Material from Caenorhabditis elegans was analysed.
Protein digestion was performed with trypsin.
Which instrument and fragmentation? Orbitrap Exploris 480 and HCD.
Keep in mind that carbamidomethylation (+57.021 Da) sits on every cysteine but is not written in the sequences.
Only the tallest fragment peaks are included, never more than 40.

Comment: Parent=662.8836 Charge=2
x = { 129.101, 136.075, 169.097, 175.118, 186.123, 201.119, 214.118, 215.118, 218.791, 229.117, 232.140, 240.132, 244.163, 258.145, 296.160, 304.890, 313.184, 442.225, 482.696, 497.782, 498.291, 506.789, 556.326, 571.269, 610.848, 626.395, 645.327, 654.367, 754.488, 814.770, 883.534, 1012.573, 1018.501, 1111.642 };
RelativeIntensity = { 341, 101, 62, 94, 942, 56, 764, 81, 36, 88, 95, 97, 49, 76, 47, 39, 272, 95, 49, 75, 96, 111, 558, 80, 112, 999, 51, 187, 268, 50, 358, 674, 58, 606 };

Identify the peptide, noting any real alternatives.
NVVEEKPALIGR (0.99)

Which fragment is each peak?
  169.10 int(PA)
  175.12 y1
  186.12 a2
  214.12 b2
  229.12 int(VE)
  232.14 y2
  240.13 int(EK-H2O)
  258.15 int(EK)
  296.16 b3-NH3
  313.18 b3
  442.23 b4
  497.78 y9-H2O 2+
  506.79 y9 2+
  556.33 y10 2+
  571.27 b5
  626.40 y6
  654.37 precursor-NH3 2+
  754.49 y7
  883.53 y8
  1012.57 y9
  1111.64 y10

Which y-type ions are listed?
y1, y2, y6, y7, y8, y9 and y10.

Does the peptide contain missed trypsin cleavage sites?
The peptide contains none.

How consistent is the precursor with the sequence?
The m/z should be 662.8828 in theory, so the error is +1.2 ppm.